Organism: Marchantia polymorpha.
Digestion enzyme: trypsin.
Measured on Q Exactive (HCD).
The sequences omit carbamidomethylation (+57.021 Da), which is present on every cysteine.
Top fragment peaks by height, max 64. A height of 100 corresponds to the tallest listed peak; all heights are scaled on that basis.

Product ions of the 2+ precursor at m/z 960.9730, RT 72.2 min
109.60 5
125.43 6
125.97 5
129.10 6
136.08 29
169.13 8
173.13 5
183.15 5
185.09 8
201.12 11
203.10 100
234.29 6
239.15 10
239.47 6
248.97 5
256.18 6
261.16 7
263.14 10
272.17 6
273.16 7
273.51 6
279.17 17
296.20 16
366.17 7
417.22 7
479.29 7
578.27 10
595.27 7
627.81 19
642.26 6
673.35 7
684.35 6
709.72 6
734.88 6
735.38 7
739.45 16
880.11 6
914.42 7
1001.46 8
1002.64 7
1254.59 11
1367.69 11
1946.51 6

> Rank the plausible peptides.
1. VRPQFEDEGPVITSYPS, confident

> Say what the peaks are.
136.08: Y immonium; 185.09: y2-18; 203.10: y2; 239.15: b2-17; 256.18: b2; 366.17: y3; 578.27: b10(2+); 627.81: b11(2+); 684.35: b12(2+); 734.88: b13(2+); 735.38: b13(2+) 13C; 1001.46: b8; 1254.59: b11; 1367.69: b12

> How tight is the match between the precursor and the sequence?
Referenced to the computed m/z of 960.9705, the error is +2.6 ppm.